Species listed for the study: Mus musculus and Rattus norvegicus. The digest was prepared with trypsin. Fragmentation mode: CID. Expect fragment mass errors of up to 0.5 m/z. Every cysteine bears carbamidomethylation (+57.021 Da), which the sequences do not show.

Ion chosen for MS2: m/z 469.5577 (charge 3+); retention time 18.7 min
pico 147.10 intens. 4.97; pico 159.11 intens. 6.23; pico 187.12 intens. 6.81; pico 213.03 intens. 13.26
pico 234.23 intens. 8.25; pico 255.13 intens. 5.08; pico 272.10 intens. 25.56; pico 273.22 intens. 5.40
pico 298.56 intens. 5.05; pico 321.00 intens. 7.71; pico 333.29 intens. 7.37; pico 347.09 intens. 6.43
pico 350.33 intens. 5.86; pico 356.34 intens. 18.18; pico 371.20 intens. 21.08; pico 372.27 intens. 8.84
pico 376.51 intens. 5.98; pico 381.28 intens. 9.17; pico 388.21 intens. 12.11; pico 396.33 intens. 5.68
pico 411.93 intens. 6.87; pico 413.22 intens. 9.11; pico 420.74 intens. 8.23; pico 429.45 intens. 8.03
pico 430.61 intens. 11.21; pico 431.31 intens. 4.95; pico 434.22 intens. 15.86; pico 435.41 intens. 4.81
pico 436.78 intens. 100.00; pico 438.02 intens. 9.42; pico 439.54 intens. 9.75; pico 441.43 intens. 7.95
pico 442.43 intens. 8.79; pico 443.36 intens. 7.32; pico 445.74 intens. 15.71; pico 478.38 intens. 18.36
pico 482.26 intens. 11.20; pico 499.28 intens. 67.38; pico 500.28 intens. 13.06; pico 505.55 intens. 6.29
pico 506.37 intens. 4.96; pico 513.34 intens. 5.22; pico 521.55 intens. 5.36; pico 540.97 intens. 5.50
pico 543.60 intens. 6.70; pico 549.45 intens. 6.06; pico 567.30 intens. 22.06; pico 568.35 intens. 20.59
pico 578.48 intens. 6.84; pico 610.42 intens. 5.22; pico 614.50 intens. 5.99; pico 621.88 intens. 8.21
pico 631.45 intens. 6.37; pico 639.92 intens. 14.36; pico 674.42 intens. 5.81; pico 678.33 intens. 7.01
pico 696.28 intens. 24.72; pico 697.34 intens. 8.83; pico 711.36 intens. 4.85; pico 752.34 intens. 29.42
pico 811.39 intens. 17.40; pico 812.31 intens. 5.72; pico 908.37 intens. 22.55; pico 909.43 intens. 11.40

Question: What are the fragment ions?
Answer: 147.10 (y1), 234.23 (y2), 567.30 (y5), 696.28 (y6), 811.39 (y7), 908.37 (y8), 272.10 (b2), 371.20 (b3), 499.28 (b4), 711.36 (b6), 356.34 (b6^2), 420.74 (b7^2), 478.38 (b8^2), 434.22 (y4-H2O), 445.74 (y8-H2O^2), 255.13 (b2-NH3), 482.26 (b4-NH3), 621.88 (b11-H2O^2), 435.41 (y4-H2O 13C), 500.28 (b4 13C), 697.34 (y6 13C), 812.31 (y7 13C), 909.43 (y8 13C)

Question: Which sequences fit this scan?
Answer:
1. RDVKPDEDMSSK (99%)

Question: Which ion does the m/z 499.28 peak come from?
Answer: The peak at m/z 499.28 is the ion b4, which here means the first 4 residues (RDVK), charge 1+.